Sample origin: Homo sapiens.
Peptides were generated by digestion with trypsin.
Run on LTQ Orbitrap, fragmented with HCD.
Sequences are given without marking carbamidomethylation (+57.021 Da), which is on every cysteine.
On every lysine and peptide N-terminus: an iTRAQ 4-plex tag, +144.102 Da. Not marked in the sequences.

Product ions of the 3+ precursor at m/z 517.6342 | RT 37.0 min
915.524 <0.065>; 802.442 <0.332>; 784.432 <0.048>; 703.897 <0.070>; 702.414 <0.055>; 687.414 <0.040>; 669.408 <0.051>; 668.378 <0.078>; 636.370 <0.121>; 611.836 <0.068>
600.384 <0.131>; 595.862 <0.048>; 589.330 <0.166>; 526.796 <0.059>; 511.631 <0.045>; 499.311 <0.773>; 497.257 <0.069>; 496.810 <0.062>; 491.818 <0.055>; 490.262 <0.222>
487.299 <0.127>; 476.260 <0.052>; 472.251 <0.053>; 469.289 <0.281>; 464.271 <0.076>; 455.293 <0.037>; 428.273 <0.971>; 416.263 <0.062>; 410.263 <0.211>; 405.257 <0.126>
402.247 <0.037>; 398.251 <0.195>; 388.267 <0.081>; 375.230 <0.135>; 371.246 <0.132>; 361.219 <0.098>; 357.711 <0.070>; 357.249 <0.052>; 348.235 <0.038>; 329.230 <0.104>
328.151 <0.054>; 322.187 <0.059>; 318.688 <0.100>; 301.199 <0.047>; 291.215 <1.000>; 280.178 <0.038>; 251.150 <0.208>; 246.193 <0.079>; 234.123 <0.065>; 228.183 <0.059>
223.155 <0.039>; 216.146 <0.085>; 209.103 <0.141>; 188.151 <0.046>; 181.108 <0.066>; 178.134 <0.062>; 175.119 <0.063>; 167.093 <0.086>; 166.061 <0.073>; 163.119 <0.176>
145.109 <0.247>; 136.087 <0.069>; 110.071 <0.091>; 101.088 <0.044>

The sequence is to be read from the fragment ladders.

The 3+ precursor at m/z 517.6342 corresponds to a neutral mass of 1549.881 Da.

y series read C-terminus first; origin at water plus a proton (19.018):
y1 291.215: +272.197 = K(+144.10)
y2 428.273: +137.058 = H
y3 499.311: +71.038 = A
y4 636.370: +137.059 = H
Last y ion to whole peptide (MH+): 914.52 = an open gap

From the N-terminus, the b series, with one proton (1.007) as its origin:
b1 216.146: +215.139 = A with the terminal +144.10
b2 329.230: +113.084 = L/I
b3 416.263: +87.033 = S
b4 487.299: +71.036 = A
b5 600.384: +113.085 = L/I
b6 687.414: +87.030 = S
b7 802.442: +115.028 = D
b8 915.524: +113.082 = L/I

Peptide match ALSALSDLHAHK; calc. mass 1549.882 Da. Caveat: nothing in these steps tells L from I.

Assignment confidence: 99%
Annotated peaks: {"y1": 291.22, "y2": 428.27, "y3": 499.31, "y4": 636.37, "y4++": 318.69, "y5++": 375.23, "y7++": 476.26, "y10++": 611.84, "y11++": 668.38, "b1": 216.15, "b2": 329.23, "b3": 416.26, "b4": 487.30, "b5": 600.38, "b6": 687.41, "b7": 802.44, "b8": 915.52, "b9++": 526.80, "y2-H2O": 410.26, "b3-H2O": 398.25, "b4-H2O": 469.29, "b6-H2O": 669.41, "b7-H2O": 784.43, "a1": 188.15, "a3": 388.27, "p-H2O+++": 511.63, "internal-HA-CO": 181.11, "internal-HA": 209.10, "internal-LH-CO": 223.16, "internal-LH": 251.15, "internal-LHA": 322.19, "immonium H": 110.07, "tag ion": 145.11}